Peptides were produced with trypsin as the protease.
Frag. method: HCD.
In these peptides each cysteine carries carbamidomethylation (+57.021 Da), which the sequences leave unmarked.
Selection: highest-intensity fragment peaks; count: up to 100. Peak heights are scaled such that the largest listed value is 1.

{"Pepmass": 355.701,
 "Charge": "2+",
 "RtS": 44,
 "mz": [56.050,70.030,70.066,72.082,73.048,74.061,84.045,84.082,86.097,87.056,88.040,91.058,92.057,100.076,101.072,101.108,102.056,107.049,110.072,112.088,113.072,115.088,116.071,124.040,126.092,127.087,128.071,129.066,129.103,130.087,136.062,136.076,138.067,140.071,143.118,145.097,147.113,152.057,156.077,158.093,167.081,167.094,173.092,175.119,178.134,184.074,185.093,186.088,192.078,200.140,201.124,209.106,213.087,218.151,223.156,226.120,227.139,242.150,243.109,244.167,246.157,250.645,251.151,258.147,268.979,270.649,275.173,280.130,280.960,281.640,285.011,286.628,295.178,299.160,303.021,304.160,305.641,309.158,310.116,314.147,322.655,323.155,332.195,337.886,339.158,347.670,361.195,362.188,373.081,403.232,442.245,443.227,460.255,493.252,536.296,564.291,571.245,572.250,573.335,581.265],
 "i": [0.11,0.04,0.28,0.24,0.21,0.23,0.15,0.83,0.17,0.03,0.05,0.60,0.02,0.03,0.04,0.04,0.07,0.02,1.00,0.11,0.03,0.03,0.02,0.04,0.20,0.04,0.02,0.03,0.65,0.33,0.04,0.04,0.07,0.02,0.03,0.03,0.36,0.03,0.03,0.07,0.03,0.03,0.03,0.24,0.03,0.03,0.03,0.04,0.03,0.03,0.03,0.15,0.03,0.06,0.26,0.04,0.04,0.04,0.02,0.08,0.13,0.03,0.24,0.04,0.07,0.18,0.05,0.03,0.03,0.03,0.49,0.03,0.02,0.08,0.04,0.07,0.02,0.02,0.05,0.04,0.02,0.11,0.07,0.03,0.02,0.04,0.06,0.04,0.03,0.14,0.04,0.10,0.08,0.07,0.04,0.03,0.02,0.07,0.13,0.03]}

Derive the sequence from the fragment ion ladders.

A precursor at m/z 355.701 with charge 2+ means a neutral mass of 709.387 Da.

y series, read from the C-terminus, starting from water plus a proton (19.018):
y1 147.113: +128.095 = K
y2 218.151: +71.038 = A
y3 275.173: +57.022 = G
y4 332.195: +57.022 = G
y5 460.255: +128.060 = Q
y6 573.335: +113.080 = L/I
Between the last y ion and the whole peptide (MH+): 137.06 = H

b ladder (N-terminus first), start = proton (1.007):
b2 251.151: +250.144 = a gap (could be H + L/I, in either order)
b? 493.252: +242.101 = a gap (could be N + Q, in either order)
b? 564.291: +71.039 = A
Remainder from the last b ion to MH+ minus water: 128.09 = K

Record: peptide HLQGGAK, matched; mass 709.387 Da, calculated. The steps do not tell L from I, so the letters chosen there are not shown by the ladders.

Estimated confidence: 99%
Annotation: 147.11 -> y(1) +K | 218.15 -> y(2) +A | 275.17 -> y(3) +G | 332.20 -> y(4) +G | 460.26 -> y(5) +Q | 573.34 -> y(6) +L | 251.15 -> b(2) +HL | 493.25 -> b(5) +QGG | 564.29 -> b(6) +A | 129.10 -> y(1)-H2O | 130.09 -> y(1)-NH3 | 200.14 -> y(2)-H2O | 201.12 -> y(2)-NH3 | 258.15 -> y(3)-NH3 | 443.23 -> y(5)-NH3 | 362.19 -> b(3)-NH3 | 223.16 -> a(2) | 536.30 -> a(6) | 186.09 -> internal GGA | 243.11 -> internal QGG | 314.15 -> internal QGGA | 84.05 -> immonium Q-NH3 | 84.08 -> immonium K-NH3 | 86.10 -> immonium L/I | 101.07 -> immonium Q | 101.11 -> immonium K | 110.07 -> immonium H